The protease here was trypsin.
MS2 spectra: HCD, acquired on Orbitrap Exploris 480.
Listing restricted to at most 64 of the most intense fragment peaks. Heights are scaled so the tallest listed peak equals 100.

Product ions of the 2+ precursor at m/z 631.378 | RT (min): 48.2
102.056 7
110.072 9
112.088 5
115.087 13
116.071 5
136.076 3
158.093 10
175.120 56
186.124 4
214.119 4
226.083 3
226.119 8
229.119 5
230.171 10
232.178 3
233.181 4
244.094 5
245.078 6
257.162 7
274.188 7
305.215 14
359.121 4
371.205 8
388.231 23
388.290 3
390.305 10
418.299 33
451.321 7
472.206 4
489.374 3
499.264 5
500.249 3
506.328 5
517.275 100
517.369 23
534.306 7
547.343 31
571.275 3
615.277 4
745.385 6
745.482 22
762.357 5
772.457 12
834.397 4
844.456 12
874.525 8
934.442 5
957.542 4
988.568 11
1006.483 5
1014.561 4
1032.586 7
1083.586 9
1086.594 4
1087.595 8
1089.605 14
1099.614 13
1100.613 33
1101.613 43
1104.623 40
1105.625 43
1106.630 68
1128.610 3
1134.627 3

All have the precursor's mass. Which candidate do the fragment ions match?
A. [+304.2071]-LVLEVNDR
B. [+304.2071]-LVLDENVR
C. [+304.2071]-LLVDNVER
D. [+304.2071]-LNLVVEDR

Answer: B ([+304.2071]-LVLDENVR). The number of matched b and y ions is 5 for A, 11 for B, 5 for C and 3 for D.

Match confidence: near certain
Peak assignments: 175.12 is y1 | 274.19 is y2 | 388.23 is y3 | 517.28 is y4 | 745.39 is y6 | 844.46 is y7 | 418.30 is b1 | 517.37 is b2 | 745.48 is b4 | 874.53 is b5 | 988.57 is b6 | 158.09 is y1-NH3 | 257.16 is y2-NH3 | 371.21 is y3-NH3 | 499.26 is y4-H2O | 500.25 is y4-NH3 | 615.28 is y5-NH3 | 390.31 is a1 | 489.37 is a2 | 186.12 is internal-NV-CO | 214.12 is internal-NV | 226.08 is internal-EN-H2O | 229.12 is internal-LD | 244.09 is internal-EN | 245.08 is internal-DE | 359.12 is internal-DEN | 472.21 is internal-LDEN | 102.06 is Imm-E | 112.09 is Imm-R-NH3 | 305.22 is intact tag